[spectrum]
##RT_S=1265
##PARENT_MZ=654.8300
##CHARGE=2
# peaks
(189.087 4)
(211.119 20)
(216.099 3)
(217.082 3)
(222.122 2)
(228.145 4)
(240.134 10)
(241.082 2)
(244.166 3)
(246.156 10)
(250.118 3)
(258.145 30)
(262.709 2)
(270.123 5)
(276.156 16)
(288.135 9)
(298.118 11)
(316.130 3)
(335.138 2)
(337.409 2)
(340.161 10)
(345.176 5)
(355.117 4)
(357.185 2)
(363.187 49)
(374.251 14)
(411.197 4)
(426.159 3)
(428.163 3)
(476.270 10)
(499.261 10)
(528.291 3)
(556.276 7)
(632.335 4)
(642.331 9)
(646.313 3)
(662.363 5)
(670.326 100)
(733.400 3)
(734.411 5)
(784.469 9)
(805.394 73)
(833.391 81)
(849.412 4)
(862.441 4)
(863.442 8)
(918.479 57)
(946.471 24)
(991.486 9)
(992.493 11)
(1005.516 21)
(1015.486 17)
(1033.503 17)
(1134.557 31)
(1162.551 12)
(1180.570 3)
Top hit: AREAAGNYLSEK
Estimated confidence: 0.99
Elemental formula: C55H89N17O20; Bonds covered: 9 of 11; Taxon: Leishmania mexicana
Peak identities: internal-SE-CO 189.087 | b2-NH3 211.119 | internal-SE 217.082 | b2 228.145 | y2-H2O 258.145 | y2 276.156 | b3-NH3 340.161 | y3-H2O 345.176 | b3 357.185 | y3 363.187 | b4-NH3 411.197 | y4 476.270 | b5 499.261 | a6 528.291 | b6 556.276 | a7 642.331 | prec-NH3++ 646.313 | b7 670.326 | a8 805.394 | b8 833.391 | a9 918.479 | b9 946.471 | b10-H2O 1015.486 | b10 1033.503 | a11 1134.557 | b11 1162.551

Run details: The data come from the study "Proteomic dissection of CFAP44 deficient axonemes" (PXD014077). Sample from Leishmania mexicana MHOM/GT/2001/U1103. Sample conditions: strain: MHOM/GT/2001/U1103 Cas9 T7; material: flagellar skeletons (axonemes) of promastigotes; genotype: parental (Cas9 T7); extract: detergent- and salt-insoluble flagellar skeleton fraction. The protease used was trypsin. Instrument and fragmentation method: Q Exactive, HCD.